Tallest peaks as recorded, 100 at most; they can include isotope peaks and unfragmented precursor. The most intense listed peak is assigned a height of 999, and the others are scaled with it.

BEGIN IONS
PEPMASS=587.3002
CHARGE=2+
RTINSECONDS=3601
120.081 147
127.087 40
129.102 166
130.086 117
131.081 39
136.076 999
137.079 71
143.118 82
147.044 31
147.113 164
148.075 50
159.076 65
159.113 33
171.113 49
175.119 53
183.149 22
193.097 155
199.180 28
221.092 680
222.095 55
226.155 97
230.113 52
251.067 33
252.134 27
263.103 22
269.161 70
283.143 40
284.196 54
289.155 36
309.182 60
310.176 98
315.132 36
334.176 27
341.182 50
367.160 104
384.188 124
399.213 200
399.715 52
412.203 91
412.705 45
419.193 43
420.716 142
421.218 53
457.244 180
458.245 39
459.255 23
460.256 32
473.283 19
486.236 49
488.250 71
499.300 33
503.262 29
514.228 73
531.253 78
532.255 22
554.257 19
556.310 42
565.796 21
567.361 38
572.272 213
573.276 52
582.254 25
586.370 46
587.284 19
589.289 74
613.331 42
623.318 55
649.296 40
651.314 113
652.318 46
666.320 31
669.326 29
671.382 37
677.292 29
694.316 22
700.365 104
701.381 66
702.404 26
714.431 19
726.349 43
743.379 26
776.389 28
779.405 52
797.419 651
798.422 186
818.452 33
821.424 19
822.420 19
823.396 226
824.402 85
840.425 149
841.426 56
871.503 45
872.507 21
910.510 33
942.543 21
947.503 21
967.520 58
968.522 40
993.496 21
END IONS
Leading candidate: YGLPK(+43.01)DFYK, probability 90%
Monoisotopic mass: 1172.5866 Da | Error: -0.6 ppm | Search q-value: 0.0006 | Protein: Zn-dependent peptidase (GCM10007049_28900, A0A918UUJ1) | Species: Echinicola pacifica | Neutral mass: 1172.586 Da | Residues whose order the peaks leave open: Y1-G2
Identified fragments:
- imm Y, 136.076
- b2, 221.092
- y6-NH3, 823.396
- y4, 572.272
- y3, 457.244
- y1-H2O, 129.102
- y1, 147.113
- a2, 193.097
- y6, 840.425
- imm F, 120.081
- y6^2+, 420.716
- internal PK(+43.01)D, 384.188
- y1-NH3, 130.086
- y2, 310.176
- y6-NH3^2+, 412.203
- y6-NH3 13C, 824.402
- internal GL-CO, 143.118
- internal PK(+43.01)DF, 531.253
- imm Y 13C, 137.079
- internal PK(+43.01), 269.161
- y6 13C, 841.426
- b2 13C, 222.095
- y6^2+ 13C, 421.218
- y4 13C, 573.276
- internal GL, 171.113
- y6-NH3^2+ 13C, 412.705
- y5-NH3, 726.349
- y3 13C, 458.245
- b3, 334.176
- y5, 743.379
- internal PK(+43.01)DF 13C, 532.255
- internal PK(+43.01)DFY, 694.316
- internal DF, 263.103
- y8-NH3, 993.496
- y4-H2O, 554.257

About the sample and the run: The proteins were cleaved with trypsin.